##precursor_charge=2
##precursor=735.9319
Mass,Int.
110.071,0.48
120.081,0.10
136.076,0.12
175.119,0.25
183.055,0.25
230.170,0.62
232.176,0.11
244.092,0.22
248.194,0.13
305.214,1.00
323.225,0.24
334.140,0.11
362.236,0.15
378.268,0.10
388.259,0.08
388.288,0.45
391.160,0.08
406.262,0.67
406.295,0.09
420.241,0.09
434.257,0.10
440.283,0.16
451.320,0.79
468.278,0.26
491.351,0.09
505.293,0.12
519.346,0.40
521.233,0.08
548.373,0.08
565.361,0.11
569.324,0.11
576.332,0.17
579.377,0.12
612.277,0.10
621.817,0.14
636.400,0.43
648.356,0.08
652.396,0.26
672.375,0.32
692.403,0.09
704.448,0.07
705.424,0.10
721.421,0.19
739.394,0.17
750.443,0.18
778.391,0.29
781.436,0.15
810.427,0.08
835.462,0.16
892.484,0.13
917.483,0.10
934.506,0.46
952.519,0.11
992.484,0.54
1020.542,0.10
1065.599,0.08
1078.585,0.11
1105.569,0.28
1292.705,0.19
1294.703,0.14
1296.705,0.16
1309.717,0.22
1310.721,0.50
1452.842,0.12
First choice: [+304.2071]-TLW[+15.9949]NGQK[+304.2071] (90%)
Mods: a TMTpro tag on the N-terminus, oxidation on W3 and a TMTpro tag on K7
Formula: C54[13C]14H109N13[15N]4O18
Calculated monoisotopic mass: 1469.8488 Da
Precursor error: +0.3 ppm
Bonds covered: 6 of 6
Observed mass: 1469.849 Da
Order not shown by the fragments: none
Peaks accounted for:
305.214: intact tag
451.320: y1
406.262: b1
636.400: y3
519.346: b2
721.421: b3
750.443: y4
835.462: b4
892.484: b5
579.377: y2
952.519: y5
1020.542: b6
378.268: a1
491.351: a2
1065.599: y6

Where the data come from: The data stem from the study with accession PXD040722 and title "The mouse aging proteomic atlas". Source organism: Mus musculus. The sample: strain: C57BL/6J; genotype: wild type; mixed in run: ages 6, 15, 24 and 30 months. Digested with trypsin. Instrument | Orbitrap Fusion Lumos.